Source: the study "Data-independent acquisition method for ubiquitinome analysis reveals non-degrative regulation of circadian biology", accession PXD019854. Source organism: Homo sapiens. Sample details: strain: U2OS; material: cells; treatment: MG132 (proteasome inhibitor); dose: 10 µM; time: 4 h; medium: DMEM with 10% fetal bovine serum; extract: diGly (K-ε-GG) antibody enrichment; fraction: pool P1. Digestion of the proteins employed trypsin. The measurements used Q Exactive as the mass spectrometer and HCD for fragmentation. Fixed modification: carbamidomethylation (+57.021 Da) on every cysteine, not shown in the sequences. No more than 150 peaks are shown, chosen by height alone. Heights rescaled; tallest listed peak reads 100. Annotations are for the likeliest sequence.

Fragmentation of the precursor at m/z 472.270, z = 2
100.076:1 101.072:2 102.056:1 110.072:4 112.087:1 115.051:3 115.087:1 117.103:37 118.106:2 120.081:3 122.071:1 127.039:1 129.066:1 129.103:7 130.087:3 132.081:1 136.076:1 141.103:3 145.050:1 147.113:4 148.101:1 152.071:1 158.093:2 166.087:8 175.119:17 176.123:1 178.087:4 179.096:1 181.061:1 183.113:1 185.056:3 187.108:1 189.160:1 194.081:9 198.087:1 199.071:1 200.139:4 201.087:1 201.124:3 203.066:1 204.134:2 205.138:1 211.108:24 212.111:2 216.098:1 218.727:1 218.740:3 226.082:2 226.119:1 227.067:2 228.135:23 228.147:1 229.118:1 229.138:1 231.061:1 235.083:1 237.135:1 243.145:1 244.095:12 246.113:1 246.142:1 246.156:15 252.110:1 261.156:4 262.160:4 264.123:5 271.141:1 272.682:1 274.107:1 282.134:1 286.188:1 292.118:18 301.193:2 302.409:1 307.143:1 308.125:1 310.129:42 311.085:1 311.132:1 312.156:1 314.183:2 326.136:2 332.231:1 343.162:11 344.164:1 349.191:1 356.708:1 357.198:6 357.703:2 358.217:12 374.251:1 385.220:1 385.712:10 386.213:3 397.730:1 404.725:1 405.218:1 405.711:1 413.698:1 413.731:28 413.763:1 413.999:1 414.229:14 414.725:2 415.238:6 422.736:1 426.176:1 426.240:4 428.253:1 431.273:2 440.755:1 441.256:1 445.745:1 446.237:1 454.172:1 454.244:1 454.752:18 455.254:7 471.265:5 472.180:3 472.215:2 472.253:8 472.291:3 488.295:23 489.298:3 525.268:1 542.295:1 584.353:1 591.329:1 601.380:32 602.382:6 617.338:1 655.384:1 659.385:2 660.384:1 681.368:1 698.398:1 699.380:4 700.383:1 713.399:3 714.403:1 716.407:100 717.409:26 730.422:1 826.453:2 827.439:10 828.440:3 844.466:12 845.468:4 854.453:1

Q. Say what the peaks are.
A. 175.119 y(1) +R, 246.156 y(2) +A, 488.295 y(3) +K[GG], 601.380 y(4) +I, 301.193 y(4)^2, 716.407 y(5) +D, 844.466 y(6) +Q, 422.736 y(6)^2, 228.135 b(2) +VQ, 343.162 b(3) +D, 158.093 y(1)-17, 228.147 y(2)-18, 584.353 y(4)-17, 698.398 y(5)-18, 699.380 y(5)-17, 826.453 y(6)-18, 827.439 y(6)-17, 413.731 y(6)-18^2, 211.108 b(2)-17, 326.136 b(3)-17, 200.139 a(2), 201.124 int(DI-28), 216.098 int(QD-28), 229.118 int(DI), 244.095 int(QD), 286.188 int(K[GG]A-28), 314.183 int(K[GG]A), 542.295 int(DIK[GG]A), 101.072 imm(Q), 112.087 imm(R-17), 176.123 y(1) isotope, 212.111 b(2)-17 isotope, 229.138 b(2) isotope, 344.164 b(3) isotope, 414.229 y(6)-18^2 isotope, 489.298 y(3) isotope, 602.382 y(4) isotope, 700.383 y(5)-17 isotope, 717.409 y(5) isotope, 828.440 y(6)-17 isotope, 845.468 y(6) isotope

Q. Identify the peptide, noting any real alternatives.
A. VQDIK[GG]AR, probability 99%

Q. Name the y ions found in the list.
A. y1, y2, y3, y4, y5 and y6.

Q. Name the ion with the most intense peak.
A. What appears at m/z 716.407 is y(5), namely the last 5 residues (DIKAR), charge 1+.

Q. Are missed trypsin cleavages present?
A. No site was missed.